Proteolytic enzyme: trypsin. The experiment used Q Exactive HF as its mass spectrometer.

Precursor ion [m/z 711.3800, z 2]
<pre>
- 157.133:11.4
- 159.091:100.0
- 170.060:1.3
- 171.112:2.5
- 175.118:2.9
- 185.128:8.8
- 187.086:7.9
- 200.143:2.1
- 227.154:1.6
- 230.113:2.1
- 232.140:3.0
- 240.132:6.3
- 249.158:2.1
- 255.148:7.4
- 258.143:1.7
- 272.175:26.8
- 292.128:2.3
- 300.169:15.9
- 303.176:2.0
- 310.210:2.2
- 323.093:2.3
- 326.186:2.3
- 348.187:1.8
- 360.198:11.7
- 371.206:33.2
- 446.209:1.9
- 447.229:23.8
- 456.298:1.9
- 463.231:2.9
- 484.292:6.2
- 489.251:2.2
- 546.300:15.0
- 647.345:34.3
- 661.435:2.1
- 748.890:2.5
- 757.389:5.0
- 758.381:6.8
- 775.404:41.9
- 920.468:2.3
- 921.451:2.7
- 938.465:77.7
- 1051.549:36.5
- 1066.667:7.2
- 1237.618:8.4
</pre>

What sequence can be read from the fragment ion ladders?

A neutral mass of 1420.745 Da follows from the precursor at m/z 711.3800 with charge 2+.

y ladder (C-terminus first), start = water + proton (19.018):
y1 175.118: +156.100 = R
y2 232.140: +57.022 = G
y3 303.176: +71.036 = A
y4 360.198: +57.022 = G
y5 447.229: +87.031 = S
y6 546.300: +99.071 = V
y(n) 938.465: +392.165 = a gap that this step does not resolve
y(n) 1051.549: +113.084 = L/I
y(n) 1237.618: +186.069 = W
The whole peptide (MH+) lies 184.13 above the last y ion, matching a gap that fits A + L/I (order open)

b ions, from the N-terminus, starting at a proton (1.007):
b2 185.128: +184.121 = a gap that fits A + L/I (order open)
b3 371.206: +186.078 = W
b4 484.292: +113.086 = L/I
b5 647.345: +163.053 = Y
b6 775.404: +128.059 = Q

Across the two ladders, b 775.404 to the complement of y 546.300: 101.06 = T

What the steps support is {184.121}WLYQTVSGAGR; they leave the rest open. Any L could be I.

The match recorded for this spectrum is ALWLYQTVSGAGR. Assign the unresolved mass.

184.121 = AL (calculated 184.121)
Peptide mass: 1420.746 Da (calculated).

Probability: 99%
Fragment matches: 175.118 y1 | 232.140 y2 | 303.176 y3 | 360.198 y4 | 447.229 y5 | 546.300 y6 | 938.465 y9 | 1051.549 y10 | 1237.618 y11 | 185.128 b2 | 371.206 b3 | 484.292 b4 | 647.345 b5 | 775.404 b6 | 920.468 y9-H2O | 921.451 y9-NH3 | 757.389 b6-H2O | 758.381 b6-NH3 | 157.133 a2 | 456.298 a4 | 230.113 QT internal | 272.175 LW-CO internal | 292.128 YQ internal | 300.169 LW internal | 463.231 WLY internal | 159.091 imm(W)